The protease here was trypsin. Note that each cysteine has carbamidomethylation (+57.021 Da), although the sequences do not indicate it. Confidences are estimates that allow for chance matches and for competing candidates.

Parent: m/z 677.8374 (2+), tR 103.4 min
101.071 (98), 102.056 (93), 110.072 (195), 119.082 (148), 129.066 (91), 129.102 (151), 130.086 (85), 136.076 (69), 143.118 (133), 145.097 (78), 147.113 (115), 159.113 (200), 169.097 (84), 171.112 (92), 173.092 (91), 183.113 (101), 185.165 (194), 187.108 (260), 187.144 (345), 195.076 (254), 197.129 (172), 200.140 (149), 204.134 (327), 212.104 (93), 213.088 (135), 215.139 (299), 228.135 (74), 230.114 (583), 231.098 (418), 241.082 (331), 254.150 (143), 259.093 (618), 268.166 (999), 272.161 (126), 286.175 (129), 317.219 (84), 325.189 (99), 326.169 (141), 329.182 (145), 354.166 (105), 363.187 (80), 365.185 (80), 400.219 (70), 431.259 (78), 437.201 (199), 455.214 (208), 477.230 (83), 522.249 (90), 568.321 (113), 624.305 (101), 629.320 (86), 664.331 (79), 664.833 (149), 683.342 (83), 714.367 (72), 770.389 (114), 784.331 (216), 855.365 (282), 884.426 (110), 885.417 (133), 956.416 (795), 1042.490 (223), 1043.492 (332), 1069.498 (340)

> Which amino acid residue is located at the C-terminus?
Lysine, K.

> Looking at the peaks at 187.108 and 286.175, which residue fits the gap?
Observed 99.067, residue mass 99.068, matched to valine (V).

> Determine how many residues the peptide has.
Peptide length = 12 residues.

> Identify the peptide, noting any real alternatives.
- VSVITACFNSEK	99%

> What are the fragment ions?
{"b3-H2O": 268.166, "y8": 956.416, "y9": 1069.498, "y7": 855.365, "b2": 187.108, "y6": 784.331, "a2": 159.113, "y1-H2O": 129.102, "b3": 286.175, "y1": 147.113, "y5": 624.305, "imm E": 102.056, "y1-NH3": 130.086, "b2-H2O": 169.097, "y4": 477.230, "y3": 363.187}
Likely co-fragmented peptide: EEITQVATISANSDHNIGK, 3+, precursor 676.34. Ions: y2 204.134, b2 259.093, y3 317.219, y4 431.259, y5 568.321, y6 683.342, y8 884.426, y10 1042.490